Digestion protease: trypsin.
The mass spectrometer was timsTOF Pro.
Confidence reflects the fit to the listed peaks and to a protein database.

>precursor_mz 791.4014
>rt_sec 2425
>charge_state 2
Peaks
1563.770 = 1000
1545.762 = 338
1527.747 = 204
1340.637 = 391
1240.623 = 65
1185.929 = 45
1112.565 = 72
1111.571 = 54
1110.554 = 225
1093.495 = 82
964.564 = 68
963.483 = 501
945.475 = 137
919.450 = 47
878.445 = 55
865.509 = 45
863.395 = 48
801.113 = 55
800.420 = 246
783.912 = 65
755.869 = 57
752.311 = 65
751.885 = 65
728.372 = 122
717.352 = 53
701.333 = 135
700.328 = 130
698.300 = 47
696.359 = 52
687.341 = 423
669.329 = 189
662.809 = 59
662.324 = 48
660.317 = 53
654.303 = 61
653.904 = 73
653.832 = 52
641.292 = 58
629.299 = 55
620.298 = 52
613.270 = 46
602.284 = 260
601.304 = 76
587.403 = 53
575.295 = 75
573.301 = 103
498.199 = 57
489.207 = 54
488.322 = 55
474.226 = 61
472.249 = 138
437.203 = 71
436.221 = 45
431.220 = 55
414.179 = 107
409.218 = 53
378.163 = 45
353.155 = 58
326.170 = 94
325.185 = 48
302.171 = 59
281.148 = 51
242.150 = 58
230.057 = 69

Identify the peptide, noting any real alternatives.
QLTEFYLNTHSTK, 0.99

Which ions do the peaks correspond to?
b2 (242.150), b3-H2O (325.185), b3-NH3 (326.170), int(NTH) (353.155), int(TEF) (378.163), b4 (472.249), y5 (573.301), b5-H2O (601.304), b5-NH3 (602.284), y10++ (620.298), y11-NH3++ (662.324), y6-H2O (669.329), y6 (687.341), y7 (800.420), b7-NH3 (878.445), y8-H2O (945.475), y8 (963.483), b9 (1110.554), y11 (1340.637)

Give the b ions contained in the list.
b2, b4 and b9.

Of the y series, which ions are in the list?
y5, y6, y7, y8, y10 and y11.